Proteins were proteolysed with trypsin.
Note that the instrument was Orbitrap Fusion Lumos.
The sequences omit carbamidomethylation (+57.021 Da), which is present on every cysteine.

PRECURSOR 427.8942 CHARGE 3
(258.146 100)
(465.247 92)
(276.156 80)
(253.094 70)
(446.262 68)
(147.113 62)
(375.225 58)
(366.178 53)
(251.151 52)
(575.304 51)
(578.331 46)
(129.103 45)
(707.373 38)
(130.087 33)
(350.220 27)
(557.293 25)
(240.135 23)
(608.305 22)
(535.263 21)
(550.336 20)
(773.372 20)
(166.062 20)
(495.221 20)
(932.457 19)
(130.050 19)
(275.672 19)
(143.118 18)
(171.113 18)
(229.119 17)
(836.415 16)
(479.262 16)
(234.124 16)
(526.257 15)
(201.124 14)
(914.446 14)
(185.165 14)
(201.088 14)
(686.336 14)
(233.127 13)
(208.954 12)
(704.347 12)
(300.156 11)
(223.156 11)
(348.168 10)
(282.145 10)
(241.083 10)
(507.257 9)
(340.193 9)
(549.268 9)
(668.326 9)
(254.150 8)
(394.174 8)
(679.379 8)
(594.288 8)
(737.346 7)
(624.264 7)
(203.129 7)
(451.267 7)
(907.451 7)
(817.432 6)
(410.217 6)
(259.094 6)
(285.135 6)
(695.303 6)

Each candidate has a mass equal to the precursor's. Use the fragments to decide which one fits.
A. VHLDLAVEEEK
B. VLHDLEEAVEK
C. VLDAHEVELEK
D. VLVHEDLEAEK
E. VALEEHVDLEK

B. The number of matched b and y ions is 9 for A, 16 for B, 3 for C, 5 for D and 3 for E.

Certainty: 0.99
What each peak is:
147.113  y1
276.156  y2
375.225  y3
446.262  y4
575.304  y5
704.347  y6
817.432  y7
932.457  y8
535.263  y9++
350.220  b3
465.247  b4
233.127  b4++
578.331  b5
707.373  b6
836.415  b7
907.451  b8
129.103  y1-H2O
130.087  y1-NH3
258.146  y2-H2O
557.293  y5-H2O
686.336  y6-H2O
914.446  y8-H2O
526.257  y9-H2O++
185.165  a2
550.336  a5
679.379  a6
143.118  internal AV-CO
171.113  internal AV
201.088  internal EA
201.124  internal DL-CO
223.156  internal LH-CO
229.119  internal DL
241.083  internal EE-H2O
251.151  internal LH
253.094  internal HD
259.094  internal EE
282.145  internal EAV-H2O
300.156  internal EAV
366.178  internal LHD
479.262  internal LHDL
495.221  internal HDLE